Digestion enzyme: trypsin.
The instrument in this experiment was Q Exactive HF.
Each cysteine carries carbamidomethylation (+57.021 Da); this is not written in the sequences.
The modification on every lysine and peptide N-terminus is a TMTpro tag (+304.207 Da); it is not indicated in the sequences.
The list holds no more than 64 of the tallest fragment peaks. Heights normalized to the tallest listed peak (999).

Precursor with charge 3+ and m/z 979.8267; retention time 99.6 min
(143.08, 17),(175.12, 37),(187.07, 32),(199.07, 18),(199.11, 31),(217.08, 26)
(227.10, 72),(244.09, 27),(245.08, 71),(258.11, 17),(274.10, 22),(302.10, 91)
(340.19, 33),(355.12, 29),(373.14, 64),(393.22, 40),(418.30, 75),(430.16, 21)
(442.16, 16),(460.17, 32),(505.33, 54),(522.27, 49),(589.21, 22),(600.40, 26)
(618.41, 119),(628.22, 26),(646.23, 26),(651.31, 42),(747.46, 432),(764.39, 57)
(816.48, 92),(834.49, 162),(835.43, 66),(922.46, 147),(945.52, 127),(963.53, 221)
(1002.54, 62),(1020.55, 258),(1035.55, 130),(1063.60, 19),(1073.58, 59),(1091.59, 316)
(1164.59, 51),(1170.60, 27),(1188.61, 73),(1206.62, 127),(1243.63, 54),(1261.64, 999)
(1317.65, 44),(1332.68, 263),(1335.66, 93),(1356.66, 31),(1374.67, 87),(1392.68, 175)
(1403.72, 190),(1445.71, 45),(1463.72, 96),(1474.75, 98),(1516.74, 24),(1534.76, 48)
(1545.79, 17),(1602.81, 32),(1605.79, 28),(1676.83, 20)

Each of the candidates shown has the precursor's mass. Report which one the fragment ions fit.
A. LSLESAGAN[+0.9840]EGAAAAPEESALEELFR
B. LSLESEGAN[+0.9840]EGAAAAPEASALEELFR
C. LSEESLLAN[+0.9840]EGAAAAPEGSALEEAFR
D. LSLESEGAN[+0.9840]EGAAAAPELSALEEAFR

Selected: D, LSLESEGAN[+0.9840]EGAAAAPELSALEEAFR.

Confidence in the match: high
Peak identities:
- internal AA, 143.08
- y(1), 175.12
- internal EG, 187.07
- internal ES-H2O, 199.07
- internal PE-CO, 199.11
- internal ES, 217.08
- internal PE, 227.10
- internal GAN[+0.9840], 244.09
- internal N[+0.9840]E, 245.08
- internal EGA, 258.11
- internal SEG, 274.10
- internal N[+0.9840]EG, 302.10
- internal PEL, 340.19
- internal EGAN[+0.9840], 373.14
- y(3), 393.22
- b(1), 418.30
- b(2), 505.33
- y(4), 522.27
- b(3)-H2O, 600.40
- b(3), 618.41
- y(5), 651.31
- b(4), 747.46
- y(6), 764.39
- b(5)-H2O, 816.48
- b(5), 834.49
- y(7), 835.43
- y(8), 922.46
- b(6)-H2O, 945.52
- b(6), 963.53
- b(7)-H2O, 1002.54
- b(7), 1020.55
- y(9), 1035.55
- a(8), 1063.60
- b(8)-H2O, 1073.58
- b(8), 1091.59
- y(10), 1164.59
- b(9)-H2O, 1188.61
- b(9), 1206.62
- y(11)-H2O, 1243.63
- y(11), 1261.64
- b(10)-H2O, 1317.65
- y(12), 1332.68
- b(10), 1335.66
- b(11)-H2O, 1374.67
- b(11), 1392.68
- y(13), 1403.72
- b(12)-H2O, 1445.71
- b(12), 1463.72
- y(14), 1474.75
- b(13)-H2O, 1516.74
- b(13), 1534.76
- y(15), 1545.79
- y(16), 1602.81
- b(14), 1605.79
- b(15), 1676.83